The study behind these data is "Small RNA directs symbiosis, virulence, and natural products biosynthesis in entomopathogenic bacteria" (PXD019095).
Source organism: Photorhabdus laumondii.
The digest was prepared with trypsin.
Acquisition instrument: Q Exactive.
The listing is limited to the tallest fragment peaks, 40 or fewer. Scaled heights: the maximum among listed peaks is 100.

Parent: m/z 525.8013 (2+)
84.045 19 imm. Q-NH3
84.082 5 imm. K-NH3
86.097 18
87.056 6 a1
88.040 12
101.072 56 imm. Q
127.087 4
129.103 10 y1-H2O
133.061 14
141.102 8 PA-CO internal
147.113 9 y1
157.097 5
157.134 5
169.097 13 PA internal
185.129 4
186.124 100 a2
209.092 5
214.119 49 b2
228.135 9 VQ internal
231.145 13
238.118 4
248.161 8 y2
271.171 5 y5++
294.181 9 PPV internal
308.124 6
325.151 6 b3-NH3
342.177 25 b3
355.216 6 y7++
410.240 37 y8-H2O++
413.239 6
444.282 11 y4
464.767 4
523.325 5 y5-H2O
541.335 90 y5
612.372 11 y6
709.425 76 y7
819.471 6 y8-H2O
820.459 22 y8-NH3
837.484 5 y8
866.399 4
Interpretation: NVQPAPPVTK
Confidence: 0.99
Modifications: none
Mass error: +1.0 ppm
Cleavages seen: 7 of 9
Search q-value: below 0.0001
Protein: Killer protein of pyocin s3 (GPY51_16160, A0A6L9JUP4)
Position in protein: 119-128
Measured neutral mass: 1049.588 Da